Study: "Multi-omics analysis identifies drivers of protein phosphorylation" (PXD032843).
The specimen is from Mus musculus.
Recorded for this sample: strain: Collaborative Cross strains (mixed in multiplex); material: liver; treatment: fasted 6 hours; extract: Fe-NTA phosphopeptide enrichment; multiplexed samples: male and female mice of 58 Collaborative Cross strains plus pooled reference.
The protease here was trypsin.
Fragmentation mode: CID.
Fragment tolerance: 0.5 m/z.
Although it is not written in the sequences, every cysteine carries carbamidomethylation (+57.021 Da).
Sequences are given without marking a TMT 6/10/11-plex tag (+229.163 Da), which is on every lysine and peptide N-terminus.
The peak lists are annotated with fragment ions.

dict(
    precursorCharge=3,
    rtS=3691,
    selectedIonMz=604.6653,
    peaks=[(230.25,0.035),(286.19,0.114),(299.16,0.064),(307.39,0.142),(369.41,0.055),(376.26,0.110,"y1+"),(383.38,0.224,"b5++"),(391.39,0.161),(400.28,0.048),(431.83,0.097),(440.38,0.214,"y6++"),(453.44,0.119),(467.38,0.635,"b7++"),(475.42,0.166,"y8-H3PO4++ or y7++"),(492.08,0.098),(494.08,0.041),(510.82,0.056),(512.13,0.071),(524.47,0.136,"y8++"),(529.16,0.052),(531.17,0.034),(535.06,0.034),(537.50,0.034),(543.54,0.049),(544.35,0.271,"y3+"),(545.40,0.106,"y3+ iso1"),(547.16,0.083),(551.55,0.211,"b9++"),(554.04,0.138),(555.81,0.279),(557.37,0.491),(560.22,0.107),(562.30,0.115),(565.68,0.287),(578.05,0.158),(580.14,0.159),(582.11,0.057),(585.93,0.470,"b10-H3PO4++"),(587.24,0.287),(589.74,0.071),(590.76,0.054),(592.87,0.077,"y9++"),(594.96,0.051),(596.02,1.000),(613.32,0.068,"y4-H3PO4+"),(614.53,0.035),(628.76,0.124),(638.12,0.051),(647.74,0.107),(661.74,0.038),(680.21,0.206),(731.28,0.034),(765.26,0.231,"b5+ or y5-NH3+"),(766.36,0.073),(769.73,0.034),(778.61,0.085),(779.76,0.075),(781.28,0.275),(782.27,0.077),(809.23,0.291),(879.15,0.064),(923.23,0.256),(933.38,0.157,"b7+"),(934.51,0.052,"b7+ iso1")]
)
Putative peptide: LLDGHPAPAS(ph)PAK (0.99)
Precursor mass error: -0.4 ppm
Explained intensity: 33%
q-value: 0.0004
Taxon: Mus musculus
Residues the ladder does not order: L1-G4, P6-A7, P8-A9, P11-A12